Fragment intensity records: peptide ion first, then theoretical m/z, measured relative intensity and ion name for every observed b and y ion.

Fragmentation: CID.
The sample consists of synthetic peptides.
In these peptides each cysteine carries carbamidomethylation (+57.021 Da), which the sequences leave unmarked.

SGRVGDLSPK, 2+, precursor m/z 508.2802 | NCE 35
244.166(220) [y2+],301.162(20) [b3+],331.198(40) [y3+],435.227(20) [b9++],444.282(539) [y4+],
572.279(999) [b6+],616.330(20) [y6+],685.363(60) [b7+],715.398(30) [y7+],772.395(390) [b8+]

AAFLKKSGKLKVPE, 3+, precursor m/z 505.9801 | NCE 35
148.060(12) [y1+],245.113(512) [y2+],290.150(100) [b3+],344.182(50) [y3+],357.231(12) [y6++],
385.742(37) [y7++],402.242(25) [b8++],403.234(50) [b4+],429.258(87) [y8++],466.290(100) [b9++],
472.277(37) [y4+],493.306(50) [y9++],522.832(37) [b10++],531.329(25) [b5+],557.353(212) [y10++],
585.361(87) [y5+],586.879(112) [b11++],613.895(262) [y11++],636.414(999) [b12++],659.424(50) [b6+],
684.940(337) [b13++],687.429(350) [y12++],713.456(25) [y6+],722.948(87) [y13++],770.477(25) [y7+],
803.477(25) [b8+],857.509(25) [y8+],985.604(25) [y9+]

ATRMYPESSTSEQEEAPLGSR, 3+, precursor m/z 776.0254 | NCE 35
262.151(10) [y2+],265.158(20) [y5++],319.172(80) [y3+],432.257(20) [y4+],460.234(10) [b4+],
493.749(50) [y9++],512.232(20) [b9++],529.309(919) [y5+],558.270(10) [y10++],562.756(20) [b10++],
600.346(390) [y6+],601.786(130) [y11++],606.272(20) [b11++],623.297(180) [b5+],652.310(50) [y12++],
670.793(90) [b12++],695.826(30) [y13++],729.389(290) [y7+],734.822(130) [b13++],739.342(30) [y14++],
799.344(240) [b14++],849.392(50) [b7+],852.390(150) [y16++],858.432(200) [y8+],863.865(450) [b15++],
899.383(999) [b16++],936.424(50) [b8+],947.910(30) [b17++],986.490(130) [y9+],999.441(10) [y18++],
1004.452(180) [b18++],1023.456(30) [b9+],1032.963(60) [b19++],1076.479(50) [b20++],1077.492(30) [y19++],
1115.533(40) [y10+],1124.504(40) [b10+],1202.565(40) [y11+],1211.536(30) [b11+],1340.579(50) [b12+]

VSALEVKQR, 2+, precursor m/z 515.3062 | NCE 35
175.119(50) [y1+],187.108(40) [b2+],258.145(90) [b3+],303.178(210) [y2+],330.195(30) [y5++],
371.229(40) [b4+],386.737(310) [y6++],422.256(789) [y7++],431.272(330) [y3+],465.772(999) [y8++],
500.271(140) [b5+],530.341(500) [y4+],599.340(70) [b6+],659.383(719) [y5+],727.435(30) [b7+],
772.468(250) [y6+],843.505(230) [y7+],855.493(60) [b8+],930.537(60) [y8+]

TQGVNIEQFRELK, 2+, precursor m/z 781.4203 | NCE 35
230.114(100) [b2+],260.197(130) [y2+],287.135(150) [b3+],386.203(90) [b4+],389.239(40) [y3+],
410.737(20) [y6++],475.259(20) [y7++],500.246(50) [b5+],545.341(250) [y4+],587.304(50) [b10++],
588.822(130) [y9++],613.330(140) [b6+],638.356(110) [y10++],651.826(90) [b11++],666.867(999) [y11++],
692.409(400) [y5+],708.367(150) [b12++],730.896(120) [y12++],742.373(150) [b7+],820.468(500) [y6+],
870.432(50) [b8+],949.510(889) [y7+],1017.500(50) [b9+],1062.594(350) [y8+],1173.601(110) [b10+],
1176.637(759) [y9+],1275.706(80) [y10+],1302.644(400) [b11+],1332.727(480) [y11+],1415.728(260) [b12+]

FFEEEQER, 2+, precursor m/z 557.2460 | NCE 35
175.119(30) [y1+],295.144(330) [b2+],304.162(60) [y2+],410.178(20) [y6++],424.187(100) [b3+],
432.220(110) [y3+],483.712(80) [y7++],561.263(20) [y4+],682.272(40) [b5+],690.305(370) [y5+],
810.330(20) [b6+],819.348(999) [y6+],939.373(30) [b7+],966.416(60) [y7+]

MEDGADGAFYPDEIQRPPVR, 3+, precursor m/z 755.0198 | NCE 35
261.090(60) [b2+],376.117(40) [b3+],433.139(20) [b4+],468.293(40) [y4+],497.793(90) [y8++],
504.176(50) [b5+],555.307(10) [y9++],603.833(270) [y10++],619.203(90) [b6+],676.224(20) [b7+],
685.365(370) [y11++],747.261(90) [b8+],758.899(30) [y12++],794.418(140) [y13++],822.928(559) [y14++],
880.442(609) [y15++],894.330(50) [b9+],898.383(10) [b16++],915.960(120) [y16++],944.471(290) [y17++],
994.579(40) [y8+],1001.984(999) [y18++],1057.393(90) [b10+],1066.506(170) [y19++]

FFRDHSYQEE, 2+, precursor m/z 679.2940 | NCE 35
277.103(21) [y2+],295.144(86) [b2+],395.685(43) [b6++],405.162(64) [y3+],451.245(86) [b3+],
454.175(43) [y7++],477.217(43) [b7++],532.226(161) [y8++],541.246(494) [b8++],566.272(97) [b4+],
568.225(140) [y4+],605.760(999) [y9++],655.257(129) [y5+],703.331(279) [b5+],790.363(140) [b6+],
792.316(86) [y6+],907.343(54) [y7+],953.426(204) [b7+],1063.444(43) [y8+],1081.485(140) [b8+]

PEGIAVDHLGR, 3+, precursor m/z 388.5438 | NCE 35
175.119(20) [y1+],227.103(140) [b2+],232.140(110) [y2+],241.645(250) [y4++],284.124(30) [b3+],
299.159(100) [y5++],345.224(180) [y3+],348.693(80) [y6++],397.208(20) [b4+],410.203(80) [b8++],
440.754(90) [y8++],466.745(30) [b9++],468.245(60) [b5+],469.264(999) [y9++],482.283(120) [y4+],
533.786(240) [y10++],567.314(20) [b6+],597.310(190) [y5+],682.341(70) [b7+],696.379(50) [y6+],
767.416(60) [y7+],819.400(10) [b8+]